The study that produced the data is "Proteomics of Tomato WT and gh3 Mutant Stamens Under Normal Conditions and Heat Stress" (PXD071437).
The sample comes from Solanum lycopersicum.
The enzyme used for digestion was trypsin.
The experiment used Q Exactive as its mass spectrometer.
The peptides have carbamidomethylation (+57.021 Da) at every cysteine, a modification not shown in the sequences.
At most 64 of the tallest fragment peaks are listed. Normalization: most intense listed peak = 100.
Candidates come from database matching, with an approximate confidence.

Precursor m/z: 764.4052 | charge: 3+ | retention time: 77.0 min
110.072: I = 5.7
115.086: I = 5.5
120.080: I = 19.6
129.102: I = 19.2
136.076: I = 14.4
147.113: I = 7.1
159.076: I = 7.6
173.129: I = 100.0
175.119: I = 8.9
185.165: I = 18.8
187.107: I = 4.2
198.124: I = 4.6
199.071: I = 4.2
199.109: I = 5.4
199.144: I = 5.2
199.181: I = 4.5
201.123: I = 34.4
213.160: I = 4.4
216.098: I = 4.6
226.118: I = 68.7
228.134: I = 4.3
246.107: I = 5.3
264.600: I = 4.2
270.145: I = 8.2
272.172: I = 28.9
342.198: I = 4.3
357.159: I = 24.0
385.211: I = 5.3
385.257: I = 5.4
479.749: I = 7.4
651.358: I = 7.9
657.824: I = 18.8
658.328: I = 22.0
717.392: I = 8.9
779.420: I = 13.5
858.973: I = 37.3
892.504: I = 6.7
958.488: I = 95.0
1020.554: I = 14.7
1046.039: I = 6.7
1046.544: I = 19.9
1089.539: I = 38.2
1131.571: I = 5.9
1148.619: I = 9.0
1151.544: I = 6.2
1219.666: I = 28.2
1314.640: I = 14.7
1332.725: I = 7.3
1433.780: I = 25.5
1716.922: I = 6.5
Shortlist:
1. TVSASEPSVTLAQQIQHEIPR (confidence 99%)
Chemical formula: C98H163N29O34; Precursor mass error: +0.9 ppm; Share of listed intensity explained: 58%; Protein match: VHS domain-containing protein (LOC101256571, A0A3Q7FN52); Protein positions: 200-220; Neutral mass: 2290.194 Da
Fragment assignments: y1 = 175.119 | y2 = 272.172 | y3 = 385.257 | y5 = 651.358 | y6 = 779.420 | y7 = 892.504 | y8 = 1020.554 | y9 = 1148.619 | y10 = 1219.666 | y11 = 1332.725 | y12 = 1433.780 | y12++ = 717.392 | y15 = 1716.922 | y15++ = 858.973 | y19++ = 1046.039 | b2 = 201.123 | y9-NH3 = 1131.571 | y17-NH3++ = 958.488 | b3-H2O = 270.145 | a2 = 173.129 | int SA = 159.076 | int VS = 187.107 | int SAS = 246.107 | int PSVT = 385.211 | immonium H = 110.072